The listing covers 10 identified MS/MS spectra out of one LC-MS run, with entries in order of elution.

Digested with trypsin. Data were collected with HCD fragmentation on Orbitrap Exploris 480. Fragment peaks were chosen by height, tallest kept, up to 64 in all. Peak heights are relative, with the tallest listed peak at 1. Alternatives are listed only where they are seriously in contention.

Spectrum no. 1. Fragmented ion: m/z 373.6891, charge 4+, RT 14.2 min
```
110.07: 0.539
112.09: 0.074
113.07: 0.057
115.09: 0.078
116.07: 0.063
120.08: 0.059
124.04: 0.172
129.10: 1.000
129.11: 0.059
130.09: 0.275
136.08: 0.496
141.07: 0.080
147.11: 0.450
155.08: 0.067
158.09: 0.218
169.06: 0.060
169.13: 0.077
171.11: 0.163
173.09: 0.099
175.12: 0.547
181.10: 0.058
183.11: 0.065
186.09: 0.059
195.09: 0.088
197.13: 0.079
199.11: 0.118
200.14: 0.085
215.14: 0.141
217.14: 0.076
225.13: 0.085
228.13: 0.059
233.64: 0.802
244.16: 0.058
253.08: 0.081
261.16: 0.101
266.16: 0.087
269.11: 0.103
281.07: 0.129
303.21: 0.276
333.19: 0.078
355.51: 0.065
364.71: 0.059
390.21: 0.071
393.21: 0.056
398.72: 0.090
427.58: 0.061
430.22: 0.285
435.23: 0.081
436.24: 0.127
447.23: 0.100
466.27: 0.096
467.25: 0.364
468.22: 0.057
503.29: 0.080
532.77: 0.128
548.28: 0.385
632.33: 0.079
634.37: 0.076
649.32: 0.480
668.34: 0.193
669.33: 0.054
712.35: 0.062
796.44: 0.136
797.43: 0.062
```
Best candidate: NAELMHKSDYKR [firm, 99%]
Chemical formula: C63H102N20O20S
Calculated monoisotopic mass: 1490.7300 Da
Backbone bonds with an ion: 9 of 11
Observed mass: 1490.727 Da
Assignments:
* 233.64 = y3(2+)
* 175.12 = y1
* 110.07 = H immonium
* 136.08 = Y immonium
* 467.25 = y7(2+)
* 303.21 = y2
* 158.09 = a2
* 668.34 = y5
* 796.44 = y6
* 532.77 = y8(2+)
* 269.11 = MH internal
* 466.27 = y3
* 398.72 = y6(2+)
* 266.16 = HK internal
* 225.13 = y3-17(2+)
* 112.09 = R-17 immonium
* 390.21 = y6-17(2+)
* 355.51 = y8(3+)
* 169.06 = b2-17
* 129.11 = R immonium
* 186.09 = b2
* 468.22 = HKSD internal
* 393.21 = y9(3+)

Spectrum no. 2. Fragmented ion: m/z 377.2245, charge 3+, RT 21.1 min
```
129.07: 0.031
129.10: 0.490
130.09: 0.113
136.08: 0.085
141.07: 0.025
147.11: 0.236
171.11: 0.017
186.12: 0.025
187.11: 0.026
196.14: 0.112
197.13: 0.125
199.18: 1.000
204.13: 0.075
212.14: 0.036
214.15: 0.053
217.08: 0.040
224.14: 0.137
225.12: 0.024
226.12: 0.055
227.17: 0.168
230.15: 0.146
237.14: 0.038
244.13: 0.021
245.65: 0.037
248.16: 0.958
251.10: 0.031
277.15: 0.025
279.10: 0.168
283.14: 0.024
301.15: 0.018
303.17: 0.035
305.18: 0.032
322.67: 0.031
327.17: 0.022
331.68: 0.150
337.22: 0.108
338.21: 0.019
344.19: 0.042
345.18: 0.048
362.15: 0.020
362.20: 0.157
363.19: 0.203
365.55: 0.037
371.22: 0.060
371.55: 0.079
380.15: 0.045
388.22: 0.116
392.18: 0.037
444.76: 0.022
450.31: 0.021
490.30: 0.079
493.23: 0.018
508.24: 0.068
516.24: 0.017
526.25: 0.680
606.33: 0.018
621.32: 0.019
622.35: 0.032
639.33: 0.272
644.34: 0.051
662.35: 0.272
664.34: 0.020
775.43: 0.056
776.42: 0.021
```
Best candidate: QLIIGDKGTGK [firm, 99%]
Chemical formula: C49H88N14O16
Calculated monoisotopic mass: 1128.6503 Da
Backbone bonds with an ion: 9 of 10
Observed mass: 1128.652 Da
Assignments:
* 129.10 = y1-18
* 662.35 = y7
* 147.11 = y1
* 362.20 = y4
* 331.68 = y7(2+)
* 224.14 = b2-18
* 388.22 = y8(2+)
* 130.09 = y1-17
* 337.22 = b3-18
* 371.55 = precursor-17(3+)
* 490.30 = y5
* 204.13 = y2
* 371.22 = precursor-18(3+)
* 775.43 = y8
* 214.15 = a2
* 644.34 = y7-18
* 345.18 = y4-17
* 344.19 = y4-18
* 237.14 = y5-17(2+)
* 245.65 = y5(2+)
* 303.17 = y6(2+)
* 305.18 = y3
* 622.35 = b6-18
* 322.67 = y7-18(2+)
* 187.11 = y2-17
* 186.12 = y2-18
* 225.12 = b2-17
* 444.76 = y9(2+)
* 450.31 = b4-18
* 338.21 = b3-17
* 301.15 = GDK internal

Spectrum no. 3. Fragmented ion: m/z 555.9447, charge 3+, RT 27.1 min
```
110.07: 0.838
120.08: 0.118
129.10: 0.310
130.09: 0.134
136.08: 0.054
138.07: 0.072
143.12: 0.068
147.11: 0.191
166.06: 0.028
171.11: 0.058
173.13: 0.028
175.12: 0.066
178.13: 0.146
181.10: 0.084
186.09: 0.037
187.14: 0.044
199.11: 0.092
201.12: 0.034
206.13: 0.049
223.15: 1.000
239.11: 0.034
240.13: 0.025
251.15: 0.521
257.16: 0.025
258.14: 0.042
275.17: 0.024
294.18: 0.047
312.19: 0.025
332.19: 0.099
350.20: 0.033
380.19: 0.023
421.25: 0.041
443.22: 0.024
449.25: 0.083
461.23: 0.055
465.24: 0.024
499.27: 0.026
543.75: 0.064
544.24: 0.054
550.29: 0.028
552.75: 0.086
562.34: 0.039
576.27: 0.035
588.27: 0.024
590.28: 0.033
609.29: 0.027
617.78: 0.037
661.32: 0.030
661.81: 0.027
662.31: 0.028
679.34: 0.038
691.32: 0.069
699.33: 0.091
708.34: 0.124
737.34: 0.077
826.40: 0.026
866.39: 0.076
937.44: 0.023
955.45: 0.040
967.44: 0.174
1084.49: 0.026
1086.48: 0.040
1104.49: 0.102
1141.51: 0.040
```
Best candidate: HIPTIHTEFEEGQK [firm, 99%]
Chemical formula: C74H112N20O24
Calculated monoisotopic mass: 1664.8158 Da
Backbone bonds with an ion: 11 of 13
Observed mass: 1664.812 Da
Assignments:
* 223.15 = a2
* 110.07 = H immonium
* 251.15 = b2
* 129.10 = y1-18
* 147.11 = y1
* 967.44 = y8
* 130.09 = y1-17
* 708.34 = y12(2+)
* 120.08 = F immonium
* 1104.49 = y9
* 332.19 = y3
* 199.11 = PT internal
* 699.33 = y12-18(2+)
* 552.75 = y9(2+)
* 181.10 = PT-18 internal
* 449.25 = b4
* 737.34 = y6
* 866.39 = y7
* 543.75 = y9-18(2+)
* 171.11 = PT-28 internal
* 461.23 = y4
* 544.24 = y9-17(2+)
* 294.18 = IPT-18 internal
* 258.14 = y2-17
* 421.25 = a4
* 1086.48 = y9-18
* 562.34 = b5
* 679.34 = PTIHTE internal
* 186.09 = GQ internal
* 239.11 = HT internal
* 350.20 = b6(2+)
* 590.28 = y5
* 609.29 = y10(2+)
* 257.16 = y2-18
* 312.19 = IPT internal
* 465.24 = b8(2+)
* 443.22 = y4-18
* 275.17 = y2

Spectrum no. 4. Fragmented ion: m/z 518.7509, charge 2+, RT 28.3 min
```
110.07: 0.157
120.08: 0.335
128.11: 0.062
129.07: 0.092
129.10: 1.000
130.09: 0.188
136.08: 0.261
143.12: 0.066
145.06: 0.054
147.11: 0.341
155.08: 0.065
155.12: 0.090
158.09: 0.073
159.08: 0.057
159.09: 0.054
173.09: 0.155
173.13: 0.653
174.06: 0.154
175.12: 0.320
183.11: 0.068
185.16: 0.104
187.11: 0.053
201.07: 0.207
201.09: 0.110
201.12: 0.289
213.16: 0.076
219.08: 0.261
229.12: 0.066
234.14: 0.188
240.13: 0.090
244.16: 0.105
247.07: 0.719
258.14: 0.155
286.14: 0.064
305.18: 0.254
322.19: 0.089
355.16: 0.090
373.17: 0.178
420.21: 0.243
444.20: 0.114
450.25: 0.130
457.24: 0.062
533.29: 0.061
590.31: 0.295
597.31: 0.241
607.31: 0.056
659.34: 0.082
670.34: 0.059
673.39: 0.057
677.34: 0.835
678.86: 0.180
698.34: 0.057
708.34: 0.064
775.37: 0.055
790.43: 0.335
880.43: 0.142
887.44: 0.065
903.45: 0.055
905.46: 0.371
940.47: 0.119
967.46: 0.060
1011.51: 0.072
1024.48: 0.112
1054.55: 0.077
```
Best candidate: MDISGIDASK [firm, 99%]
Chemical formula: C42H73N11O17S
Calculated monoisotopic mass: 1035.4907 Da
Backbone bonds with an ion: 9 of 9
Observed mass: 1035.487 Da
Assignments:
* 129.10 = y1-18
* 677.34 = y7
* 247.07 = b2
* 905.46 = y9
* 147.11 = y1
* 790.43 = y8
* 590.31 = y6
* 219.08 = a2
* 305.18 = y3
* 420.21 = y4
* 130.09 = y1-17
* 234.14 = y2
* 373.17 = DISG internal
* 258.14 = y5-18(2+)
* 659.34 = y7-18
* 887.44 = y9-18
* 286.14 = GID internal
* 533.29 = y5

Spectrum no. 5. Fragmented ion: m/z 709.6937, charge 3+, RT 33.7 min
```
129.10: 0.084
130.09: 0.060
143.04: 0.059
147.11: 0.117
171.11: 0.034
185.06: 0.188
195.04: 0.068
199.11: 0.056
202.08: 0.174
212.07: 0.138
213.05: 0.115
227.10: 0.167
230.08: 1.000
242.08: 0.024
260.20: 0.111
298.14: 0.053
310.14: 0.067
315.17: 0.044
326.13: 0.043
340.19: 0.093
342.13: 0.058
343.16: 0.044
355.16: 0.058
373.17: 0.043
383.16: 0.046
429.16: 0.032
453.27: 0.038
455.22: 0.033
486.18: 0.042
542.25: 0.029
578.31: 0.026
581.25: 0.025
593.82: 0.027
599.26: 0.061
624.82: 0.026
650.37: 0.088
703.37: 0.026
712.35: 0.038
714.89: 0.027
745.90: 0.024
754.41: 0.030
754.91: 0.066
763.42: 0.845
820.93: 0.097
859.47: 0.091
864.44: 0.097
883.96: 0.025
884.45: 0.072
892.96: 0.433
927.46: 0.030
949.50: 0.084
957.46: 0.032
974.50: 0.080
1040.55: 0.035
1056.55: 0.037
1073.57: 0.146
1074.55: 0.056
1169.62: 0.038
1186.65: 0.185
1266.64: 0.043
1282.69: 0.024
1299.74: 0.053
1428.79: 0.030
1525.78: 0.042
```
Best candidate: DNLGSDPEIIVDRNNSQLK [firm, 99%]
Chemical formula: C88H147N27O34
Calculated monoisotopic mass: 2126.0604 Da
Backbone bonds with an ion: 14 of 18
Observed mass: 2126.059 Da
Assignments:
* 230.08 = b2
* 763.42 = y13(2+)
* 892.96 = y16(2+)
* 1186.65 = y10
* 202.08 = a2
* 227.10 = PE internal
* 1073.57 = y9
* 212.07 = b2-18
* 147.11 = y1
* 213.05 = b2-17
* 260.20 = y2
* 864.44 = y15(2+)
* 820.93 = y14(2+)
* 340.19 = PEI internal
* 859.47 = y7
* 650.37 = y11(2+)
* 129.10 = y1-18
* 949.50 = y17(2+)
* 974.50 = y8
* 884.45 = y16-17(2+)
* 754.91 = y13-17(2+)
* 130.09 = y1-17
* 342.13 = DPE internal
* 199.11 = PE-28 internal
* 1299.74 = y11
* 383.16 = b4-17
* 343.16 = b3
* 315.17 = a3
* 373.17 = LGSD internal
* 326.13 = b3-17
* 1169.62 = y10-17
* 453.27 = PEII internal
* 1056.55 = y9-17
* 171.11 = LG internal
* 455.22 = DPEI internal
* 957.46 = y8-17
* 429.16 = SDPE internal
* 1428.79 = y12
* 754.41 = y13-18(2+)
* 593.82 = y10(2+)
* 714.89 = y12(2+)
* 703.37 = y6
* 883.96 = y16-18(2+)
* 1282.69 = y11-17

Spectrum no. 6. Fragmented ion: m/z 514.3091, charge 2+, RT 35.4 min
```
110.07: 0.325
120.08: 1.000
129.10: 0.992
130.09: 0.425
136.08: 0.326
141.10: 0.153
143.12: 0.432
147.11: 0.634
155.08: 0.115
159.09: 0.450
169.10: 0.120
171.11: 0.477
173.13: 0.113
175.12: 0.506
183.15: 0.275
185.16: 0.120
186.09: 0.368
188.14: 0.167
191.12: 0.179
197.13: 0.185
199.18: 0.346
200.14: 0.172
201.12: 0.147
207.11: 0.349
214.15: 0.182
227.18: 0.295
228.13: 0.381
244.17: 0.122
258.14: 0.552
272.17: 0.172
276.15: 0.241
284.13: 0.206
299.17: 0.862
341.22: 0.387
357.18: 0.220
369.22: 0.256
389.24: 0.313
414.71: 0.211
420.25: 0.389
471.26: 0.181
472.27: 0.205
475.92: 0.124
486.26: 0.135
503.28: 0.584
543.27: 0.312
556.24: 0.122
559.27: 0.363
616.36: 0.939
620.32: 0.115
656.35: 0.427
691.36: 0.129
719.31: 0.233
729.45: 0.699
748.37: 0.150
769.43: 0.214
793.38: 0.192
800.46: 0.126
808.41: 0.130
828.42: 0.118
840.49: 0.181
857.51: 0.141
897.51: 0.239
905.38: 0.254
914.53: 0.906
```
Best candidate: LGQILNLEK [firm, 99%]
Chemical formula: C46H82N12O14
Calculated monoisotopic mass: 1026.6073 Da
Backbone bonds with an ion: 8 of 8
Observed mass: 1026.604 Da
Assignments:
* 129.10 = y1-18
* 616.36 = y5
* 914.53 = y8
* 299.17 = b3
* 729.45 = y6
* 147.11 = y1
* 503.28 = y4
* 258.14 = y2-18
* 171.11 = b2
* 143.12 = a2
* 130.09 = y1-17
* 420.25 = y7-18(2+)
* 341.22 = ILN internal
* 389.24 = y3
* 276.15 = y2
* 897.51 = y8-17
* 357.18 = NLE internal
* 840.49 = y7-17
* 857.51 = y7
* 486.26 = y4-17

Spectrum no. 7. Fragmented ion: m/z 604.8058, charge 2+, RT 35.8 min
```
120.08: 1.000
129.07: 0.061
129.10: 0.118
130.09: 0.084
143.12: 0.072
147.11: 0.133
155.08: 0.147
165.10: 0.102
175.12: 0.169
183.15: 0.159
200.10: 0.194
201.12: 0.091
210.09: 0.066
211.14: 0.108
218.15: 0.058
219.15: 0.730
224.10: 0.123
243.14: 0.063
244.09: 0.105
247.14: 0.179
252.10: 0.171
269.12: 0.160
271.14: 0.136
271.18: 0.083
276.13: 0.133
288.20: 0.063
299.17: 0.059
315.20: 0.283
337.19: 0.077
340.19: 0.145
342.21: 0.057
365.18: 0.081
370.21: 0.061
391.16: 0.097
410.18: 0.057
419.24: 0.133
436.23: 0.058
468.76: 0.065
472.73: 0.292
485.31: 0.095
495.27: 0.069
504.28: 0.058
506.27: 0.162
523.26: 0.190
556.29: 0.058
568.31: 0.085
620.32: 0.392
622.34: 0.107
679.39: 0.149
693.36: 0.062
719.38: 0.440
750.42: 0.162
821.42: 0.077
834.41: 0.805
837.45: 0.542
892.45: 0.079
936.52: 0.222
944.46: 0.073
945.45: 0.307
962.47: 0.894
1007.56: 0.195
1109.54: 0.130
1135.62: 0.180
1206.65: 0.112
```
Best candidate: VFQDVNSMLR [firm, 99%]
Chemical formula: C52H85N15O16S
Calculated monoisotopic mass: 1207.6019 Da
Backbone bonds with an ion: 8 of 9
Observed mass: 1207.597 Da
Assignments:
* 120.08 = F immonium
* 962.47 = y8
* 834.41 = y7
* 219.15 = a2
* 719.38 = y6
* 620.32 = y5
* 945.45 = y8-17
* 472.73 = y8-18(2+)
* 247.14 = b2
* 175.12 = y1
* 506.27 = y4
* 276.13 = FQ internal
* 1109.54 = y9
* 244.09 = QD internal
* 391.16 = FQD internal
* 271.18 = y2-17
* 944.46 = y8-18
* 288.20 = y2

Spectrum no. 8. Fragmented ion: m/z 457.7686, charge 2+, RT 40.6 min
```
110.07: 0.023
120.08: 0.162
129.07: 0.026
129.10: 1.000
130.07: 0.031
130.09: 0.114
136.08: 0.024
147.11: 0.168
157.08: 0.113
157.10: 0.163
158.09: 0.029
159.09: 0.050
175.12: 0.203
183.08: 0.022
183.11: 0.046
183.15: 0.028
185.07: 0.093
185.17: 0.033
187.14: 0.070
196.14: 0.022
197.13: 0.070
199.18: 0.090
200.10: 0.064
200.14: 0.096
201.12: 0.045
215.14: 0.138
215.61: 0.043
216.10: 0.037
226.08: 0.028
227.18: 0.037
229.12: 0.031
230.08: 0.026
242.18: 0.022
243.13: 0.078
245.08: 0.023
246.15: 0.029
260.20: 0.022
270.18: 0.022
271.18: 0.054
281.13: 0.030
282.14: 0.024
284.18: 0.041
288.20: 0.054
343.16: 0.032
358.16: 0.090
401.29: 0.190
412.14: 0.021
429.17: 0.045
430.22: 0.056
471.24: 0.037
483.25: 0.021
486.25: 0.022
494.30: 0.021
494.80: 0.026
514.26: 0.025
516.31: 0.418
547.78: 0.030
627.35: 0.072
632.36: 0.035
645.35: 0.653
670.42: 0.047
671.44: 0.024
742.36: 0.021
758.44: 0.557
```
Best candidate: GVIEDLIR [firm, 99%]
Chemical formula: C40H71N11O13
Calculated monoisotopic mass: 913.5233 Da
Backbone bonds with an ion: 6 of 7
Observed mass: 913.523 Da
Assignments:
* 129.10 = a2
* 645.35 = y5
* 758.44 = y6
* 516.31 = y4
* 175.12 = y1
* 401.29 = y3
* 157.10 = b2
* 215.14 = IE-28 internal
* 199.18 = LI-28 internal
* 358.16 = IED internal
* 243.13 = IE internal
* 627.35 = y5-18
* 271.18 = y2-17
* 288.20 = y2
* 201.12 = DL-28 internal
* 227.18 = LI internal
* 471.24 = IEDL internal
* 229.12 = DL internal
* 158.09 = y1-17
* 245.08 = ED internal
* 270.18 = b3
* 242.18 = a3

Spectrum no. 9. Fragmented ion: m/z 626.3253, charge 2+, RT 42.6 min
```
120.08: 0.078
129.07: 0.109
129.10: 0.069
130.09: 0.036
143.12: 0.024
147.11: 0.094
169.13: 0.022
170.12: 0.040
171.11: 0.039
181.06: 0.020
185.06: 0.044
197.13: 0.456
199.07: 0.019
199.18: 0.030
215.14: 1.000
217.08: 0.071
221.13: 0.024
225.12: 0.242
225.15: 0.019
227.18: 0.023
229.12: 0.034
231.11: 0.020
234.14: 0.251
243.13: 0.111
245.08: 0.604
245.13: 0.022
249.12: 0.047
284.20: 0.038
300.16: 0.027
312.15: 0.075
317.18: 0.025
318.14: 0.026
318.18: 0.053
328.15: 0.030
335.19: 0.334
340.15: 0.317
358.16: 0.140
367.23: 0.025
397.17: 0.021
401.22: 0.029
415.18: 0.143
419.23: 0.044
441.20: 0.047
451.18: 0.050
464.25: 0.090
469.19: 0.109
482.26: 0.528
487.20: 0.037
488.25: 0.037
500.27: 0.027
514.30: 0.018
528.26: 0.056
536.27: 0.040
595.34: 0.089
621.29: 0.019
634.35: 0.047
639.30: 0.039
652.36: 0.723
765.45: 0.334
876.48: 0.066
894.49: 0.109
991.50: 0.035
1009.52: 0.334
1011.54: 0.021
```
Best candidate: EIDELGIFTSK [firm, 99%]
Chemical formula: C56H90N12O20
Calculated monoisotopic mass: 1250.6394 Da
Backbone bonds with an ion: 9 of 10
Observed mass: 1250.636 Da
Assignments:
* 215.14 = a2
* 652.36 = y6
* 245.08 = DE internal
* 482.26 = y4
* 335.19 = y3
* 765.45 = y7
* 1009.52 = y9
* 340.15 = b3-18
* 234.14 = y2
* 225.12 = b2-18
* 415.18 = DELG internal
* 358.16 = b3
* 243.13 = b2
* 469.19 = b4-18
* 894.49 = y8
* 147.11 = y1
* 464.25 = y4-18
* 595.34 = y5
* 120.08 = F immonium
* 217.08 = DE-28 internal
* 129.10 = y1-18
* 876.48 = y8-18
* 318.18 = GIF internal
* 634.35 = y6-18
* 249.12 = FT internal
* 419.23 = GIFT internal
* 171.11 = LG internal
* 639.30 = b6-18
* 284.20 = LGI internal
* 487.20 = b4
* 130.09 = y1-17
* 991.50 = y9-18
* 229.12 = ID internal
* 300.16 = ELG internal
* 317.18 = y3-18
* 221.13 = FT-28 internal
* 143.12 = LG-28 internal
* 231.11 = FT-18 internal

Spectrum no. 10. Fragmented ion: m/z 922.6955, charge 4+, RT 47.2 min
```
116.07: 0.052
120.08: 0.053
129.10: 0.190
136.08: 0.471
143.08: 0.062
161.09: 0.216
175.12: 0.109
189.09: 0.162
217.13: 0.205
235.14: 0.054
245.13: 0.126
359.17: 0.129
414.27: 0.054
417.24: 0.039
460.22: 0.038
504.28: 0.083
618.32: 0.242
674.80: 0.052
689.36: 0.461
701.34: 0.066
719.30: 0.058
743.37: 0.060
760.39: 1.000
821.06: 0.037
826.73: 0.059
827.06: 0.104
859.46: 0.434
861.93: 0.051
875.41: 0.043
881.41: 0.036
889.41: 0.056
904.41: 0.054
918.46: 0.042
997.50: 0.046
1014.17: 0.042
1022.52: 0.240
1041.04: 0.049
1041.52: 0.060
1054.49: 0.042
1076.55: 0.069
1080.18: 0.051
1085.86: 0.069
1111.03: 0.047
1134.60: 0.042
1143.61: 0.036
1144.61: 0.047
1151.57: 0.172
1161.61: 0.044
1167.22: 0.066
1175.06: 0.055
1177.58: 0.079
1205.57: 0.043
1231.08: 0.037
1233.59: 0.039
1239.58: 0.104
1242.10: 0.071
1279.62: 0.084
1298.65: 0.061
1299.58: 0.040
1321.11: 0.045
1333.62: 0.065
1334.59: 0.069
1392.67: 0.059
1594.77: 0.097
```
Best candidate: TSPFNTGSDGKIESDASSALKSDLQEYVAANSLER [firm, 99%]
Chemical formula: C155H247N43O61
Calculated monoisotopic mass: 3686.7548 Da
Backbone bonds with an ion: 22 of 34
Observed mass: 3686.753 Da
Assignments:
* 760.39 = y7
* 136.08 = Y immonium
* 689.36 = y6
* 859.46 = y8
* 618.32 = y5
* 1022.52 = y9
* 161.09 = a2
* 217.13 = PF-28 internal
* 1151.57 = y10
* 189.09 = b2
* 359.17 = PFN internal
* 245.13 = PF internal
* 175.12 = y1
* 1594.77 = y14
* 1279.62 = y11
* 504.28 = y4
* 1177.58 = y22(2+)
* 1242.10 = y23(2+)
* 1085.86 = y31(3+)
* 1076.55 = y20(2+)
* 1167.22 = y33(3+)
* 1333.62 = b26(2+)
* 143.08 = AA internal
* 1298.65 = y24(2+)
* 743.37 = y7-17
* 889.41 = b26(3+)
* 120.08 = F immonium
* 861.93 = y15(2+)
* 1041.04 = y19(2+)
* 997.50 = y18(2+)
* 1205.57 = b12
* 918.46 = y16(2+)
* 1014.17 = y29(3+)
* 417.24 = y3
* 1233.59 = y23-17(2+)
* 460.22 = PFNT internal